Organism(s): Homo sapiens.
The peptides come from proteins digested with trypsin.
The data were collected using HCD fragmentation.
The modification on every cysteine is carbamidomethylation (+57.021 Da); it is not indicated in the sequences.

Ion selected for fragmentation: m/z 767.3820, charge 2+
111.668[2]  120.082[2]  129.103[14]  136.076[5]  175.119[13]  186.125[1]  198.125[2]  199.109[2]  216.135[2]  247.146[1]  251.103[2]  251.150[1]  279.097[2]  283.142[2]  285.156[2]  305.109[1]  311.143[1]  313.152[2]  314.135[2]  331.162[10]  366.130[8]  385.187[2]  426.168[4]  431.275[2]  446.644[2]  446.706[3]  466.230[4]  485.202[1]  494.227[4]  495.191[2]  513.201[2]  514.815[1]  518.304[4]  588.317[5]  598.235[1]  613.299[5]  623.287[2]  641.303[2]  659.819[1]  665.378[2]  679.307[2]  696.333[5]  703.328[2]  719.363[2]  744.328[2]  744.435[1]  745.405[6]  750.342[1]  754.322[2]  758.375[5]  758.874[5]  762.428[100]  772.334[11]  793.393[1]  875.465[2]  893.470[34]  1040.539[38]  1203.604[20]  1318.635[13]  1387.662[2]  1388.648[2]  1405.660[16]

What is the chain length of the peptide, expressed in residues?
Residues: 13.

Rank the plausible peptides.
KSDYFMPFSAGKR
Estimated confidence: 0.99

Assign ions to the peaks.
120.082 is Imm-F; 136.076 is Imm-Y; 175.119 is y1; 186.125 is internal-GK; 198.125 is b2-H2O; 199.109 is b2-NH3; 216.135 is b2; 251.103 is internal-DY-CO; 279.097 is internal-DY; 311.143 is internal-YF; 313.152 is b3-H2O; 314.135 is b3-NH3; 331.162 is b3; 366.130 is internal-SDY; 426.168 is internal-DYF; 431.275 is y4; 466.230 is a4; 494.227 is b4; 513.201 is internal-SDYF; 518.304 is y5; 588.317 is internal-PFSAGK; 623.287 is b5-H2O; 659.819 is y11^2+; 665.378 is y6; 703.328 is y12^2+; 745.405 is y7-NH3; 754.322 is b6-H2O; 758.375 is precursor-H2O^2+; 758.874 is precursor-NH3^2+; 762.428 is y7; 772.334 is b6; 875.465 is y8-H2O; 893.470 is y8; 1040.539 is y9; 1203.604 is y10; 1318.635 is y11; 1387.662 is y12-H2O; 1388.648 is y12-NH3; 1405.660 is y12

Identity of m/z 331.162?
It is b3 at m/z 331.162: the first 3 residues (KSD), charge 1+.

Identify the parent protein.
Cytochrome P450 2C8 (CYP2C8, P10632), residues 421 to 433; it is shared, with other genes numbering 1.

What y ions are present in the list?
y1, y4, y5, y6, y7, y8, y9, y10, y11 and y12.